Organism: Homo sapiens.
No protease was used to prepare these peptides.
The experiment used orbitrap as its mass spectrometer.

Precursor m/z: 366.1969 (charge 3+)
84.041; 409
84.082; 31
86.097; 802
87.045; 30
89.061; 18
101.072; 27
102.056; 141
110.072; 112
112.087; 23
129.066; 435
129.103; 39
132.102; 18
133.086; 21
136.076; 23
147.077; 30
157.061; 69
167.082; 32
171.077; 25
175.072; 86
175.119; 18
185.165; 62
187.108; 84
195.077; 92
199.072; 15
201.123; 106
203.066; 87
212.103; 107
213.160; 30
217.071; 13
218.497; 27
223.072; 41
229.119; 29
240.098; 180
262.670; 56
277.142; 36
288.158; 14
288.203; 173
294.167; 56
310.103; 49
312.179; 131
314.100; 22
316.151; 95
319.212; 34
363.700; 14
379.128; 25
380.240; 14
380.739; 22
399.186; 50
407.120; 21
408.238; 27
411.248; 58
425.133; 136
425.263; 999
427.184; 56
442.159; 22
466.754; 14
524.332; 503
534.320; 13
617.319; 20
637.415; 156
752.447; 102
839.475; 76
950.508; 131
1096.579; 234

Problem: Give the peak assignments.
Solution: 132.10 y1 +I, 288.20 y2 +R, 425.26 y3 +H, 524.33 y4 +V, 262.67 y4^2, 637.42 y5 +L, 319.21 y5^2, 752.45 y6 +D, 839.48 y7 +S, 408.24 y3-17, 950.51 y8-17, 240.10 b2-18, 442.16 b4-18, 102.06 a1, 1096.58 p, 175.07 int. SD-28, 185.17 int. LV-28, 201.12 int. DL-28, 203.07 int. SD, 213.16 int. LV, 229.12 int. DL, 294.17 int. HR, 316.15 int. SDL, 86.10 L/I immonium, 101.07 Q immonium, 110.07 H immonium, 112.09 R-17 immonium

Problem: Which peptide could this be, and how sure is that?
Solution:
- EQSDLVHRI - 0.99

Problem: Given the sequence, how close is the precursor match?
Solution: The theoretical m/z is 366.1964, which gives an error of +1.5 ppm.

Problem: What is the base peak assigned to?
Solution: Peak m/z 425.263 -> y3: the last 3 residues (HRI), charge 1+.

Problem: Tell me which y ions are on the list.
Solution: y1, y2, y3, y4, y5, y6 and y7.

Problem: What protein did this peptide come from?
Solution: 26S proteasome non-ATPase regulatory subunit 12 (PSMD12, O00232), residues 282 to 290.